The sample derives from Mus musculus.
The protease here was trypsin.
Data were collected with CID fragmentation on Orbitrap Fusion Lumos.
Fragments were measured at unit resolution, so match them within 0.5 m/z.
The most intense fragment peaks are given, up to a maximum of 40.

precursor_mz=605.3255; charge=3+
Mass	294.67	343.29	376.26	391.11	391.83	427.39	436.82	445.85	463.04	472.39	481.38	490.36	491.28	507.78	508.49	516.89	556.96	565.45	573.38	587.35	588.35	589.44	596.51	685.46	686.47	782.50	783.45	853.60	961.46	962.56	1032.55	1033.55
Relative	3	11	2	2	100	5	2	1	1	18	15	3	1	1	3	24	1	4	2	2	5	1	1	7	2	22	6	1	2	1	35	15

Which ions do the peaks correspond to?
m/z 391.83: y5²⁺
m/z 1032.55: b8
m/z 516.89: b8²⁺
m/z 782.50: y5
m/z 472.39: b7-H2O²⁺
m/z 1033.55: b8 M+1
m/z 481.38: b7²⁺
m/z 343.29: y4²⁺
m/z 685.46: y4
m/z 783.45: y5 M+1
m/z 427.39: y6²⁺
m/z 588.35: y3
m/z 565.45: b9²⁺
m/z 294.67: y3²⁺
m/z 436.82: b6-H2O²⁺
m/z 376.26: y1
m/z 961.46: b7
m/z 686.47: y4 M+1
m/z 589.44: y3 M+1
m/z 962.56: b7 M+1
m/z 853.60: y6

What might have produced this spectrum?
- (+229.16)-AEETETAAPPPDK(+229.16), 0.99